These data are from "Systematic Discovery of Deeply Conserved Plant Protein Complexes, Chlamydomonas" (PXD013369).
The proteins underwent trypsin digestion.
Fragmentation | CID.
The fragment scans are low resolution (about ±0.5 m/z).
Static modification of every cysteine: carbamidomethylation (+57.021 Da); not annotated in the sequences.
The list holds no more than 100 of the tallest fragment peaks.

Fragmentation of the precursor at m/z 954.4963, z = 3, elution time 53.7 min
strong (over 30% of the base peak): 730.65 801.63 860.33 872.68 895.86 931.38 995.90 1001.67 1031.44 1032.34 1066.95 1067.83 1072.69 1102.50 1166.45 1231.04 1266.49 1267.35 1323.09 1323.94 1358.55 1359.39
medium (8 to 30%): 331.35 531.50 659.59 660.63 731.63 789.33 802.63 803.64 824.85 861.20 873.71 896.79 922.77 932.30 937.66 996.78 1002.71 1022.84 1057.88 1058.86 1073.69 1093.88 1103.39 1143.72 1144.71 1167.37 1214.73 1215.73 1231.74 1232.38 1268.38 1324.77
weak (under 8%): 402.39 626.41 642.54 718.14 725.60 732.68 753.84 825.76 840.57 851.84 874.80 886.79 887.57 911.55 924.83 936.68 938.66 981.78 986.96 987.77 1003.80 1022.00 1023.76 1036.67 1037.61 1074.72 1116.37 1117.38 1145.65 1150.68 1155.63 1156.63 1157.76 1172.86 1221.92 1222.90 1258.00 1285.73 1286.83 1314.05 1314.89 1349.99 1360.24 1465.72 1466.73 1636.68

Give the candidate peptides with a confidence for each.
GRPITPEQAAEVNAAAAAAAEAAAQEALAK
Posterior probability: 0.99

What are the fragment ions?
y3 331.35, y4 402.39, y5 531.50, y6-17 642.54, y6 659.59, y6 iso1 660.63, b14^2 718.14, y7 730.65, y7 iso1 731.63, b16^2 789.33, y8 801.63, y8 iso1 802.63, b17^2 824.85, b18^2 860.33, y9 872.68, y9 iso1 873.71, b19^2 895.86, b20^2 931.38, b21^2 995.90, y10 1001.67, y10 iso1 1002.71, b22^2 1031.44, b23-18^2 1057.88, b23^2 1066.95, y11 1072.69, y11 iso1 1073.69, b24^2 1102.50, y12 1143.72, y12 iso1 1144.71, b11 1150.68, b25^2 1166.45, y13 1214.73, y13 iso1 1215.73, b26^2 1231.04, b12-18 1231.74, b27^2 1266.49, y14 1285.73, y14 iso1 1286.83, b28^2 1323.09, b29^2 1358.55

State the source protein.
Sec20 C-terminal domain-containing protein (CHLRE_02g090650v5, A0A2K3E180), residues 1495 to 1524.

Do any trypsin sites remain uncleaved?
None were missed.